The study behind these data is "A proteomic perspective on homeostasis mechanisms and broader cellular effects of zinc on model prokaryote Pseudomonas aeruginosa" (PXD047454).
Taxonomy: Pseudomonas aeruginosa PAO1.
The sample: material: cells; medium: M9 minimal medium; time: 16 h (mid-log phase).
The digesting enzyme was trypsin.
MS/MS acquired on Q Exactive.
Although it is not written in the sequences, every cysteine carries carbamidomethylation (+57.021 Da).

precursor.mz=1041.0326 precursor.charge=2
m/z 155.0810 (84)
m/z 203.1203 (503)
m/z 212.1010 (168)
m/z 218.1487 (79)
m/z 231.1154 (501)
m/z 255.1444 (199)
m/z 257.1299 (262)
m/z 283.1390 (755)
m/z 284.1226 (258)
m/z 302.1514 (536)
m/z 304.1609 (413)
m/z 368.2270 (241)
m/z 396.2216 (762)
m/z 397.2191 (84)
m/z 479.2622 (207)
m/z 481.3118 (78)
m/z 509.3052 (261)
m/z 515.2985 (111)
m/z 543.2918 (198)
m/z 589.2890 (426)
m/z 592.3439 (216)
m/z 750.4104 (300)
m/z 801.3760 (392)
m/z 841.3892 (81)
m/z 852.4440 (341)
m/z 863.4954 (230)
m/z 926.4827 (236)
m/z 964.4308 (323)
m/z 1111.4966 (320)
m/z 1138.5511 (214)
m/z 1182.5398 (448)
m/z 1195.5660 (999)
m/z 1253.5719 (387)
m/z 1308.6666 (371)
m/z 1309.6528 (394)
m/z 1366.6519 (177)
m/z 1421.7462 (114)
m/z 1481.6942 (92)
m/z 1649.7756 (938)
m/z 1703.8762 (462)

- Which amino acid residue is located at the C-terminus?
  The residue is lysine (K).

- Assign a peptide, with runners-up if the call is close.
  - MVFPGGALIGCDLGTLNFAK	very strong, 99%

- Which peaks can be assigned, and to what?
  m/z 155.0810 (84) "?"
m/z 203.1203 (503) "a2"
m/z 212.1010 (168) "int PGG"
m/z 218.1487 (79) "y2"
m/z 231.1154 (501) "b2"
m/z 255.1444 (199) "?"
m/z 257.1299 (262) "?"
m/z 283.1390 (755) "int PGGA"
m/z 284.1226 (258) "?"
m/z 302.1514 (536) "?"
m/z 304.1609 (413) "?"
m/z 368.2270 (241) "?"
m/z 396.2216 (762) "int PGGAL"
m/z 397.2191 (84) "?"
m/z 479.2622 (207) "y4"
m/z 481.3118 (78) "?"
m/z 509.3052 (261) "int PGGALI"
m/z 515.2985 (111) "?"
m/z 543.2918 (198) "?"
m/z 589.2890 (426) "b6"
m/z 592.3439 (216) "y5"
m/z 750.4104 (300) "y7"
m/z 801.3760 (392) "?"
m/z 841.3892 (81) "?"
m/z 852.4440 (341) "y17^2"
m/z 863.4954 (230) "y8"
m/z 926.4827 (236) "?"
m/z 964.4308 (323) "?"
m/z 1111.4966 (320) "?"
m/z 1138.5511 (214) "y10"
m/z 1182.5398 (448) "?"
m/z 1195.5660 (999) "y11"
m/z 1253.5719 (387) "?"
m/z 1308.6666 (371) "y12"
m/z 1309.6528 (394) "?"
m/z 1366.6519 (177) "?"
m/z 1421.7462 (114) "y13"
m/z 1481.6942 (92) "?"
m/z 1649.7756 (938) "?"
m/z 1703.8762 (462) "y17"
Likely also present: GLMMPADLAAFYPDLGDER (2+, m/z 1041.49): 302.1514 is b3 | 304.1609 is y2 | 801.3760 is y7 | 964.4308 is y8 | 1111.4966 is y9 | 1182.5398 is y10 | 1253.5719 is y11 | 1366.6519 is y12 | 1481.6942 is y13 | 1649.7756 is y15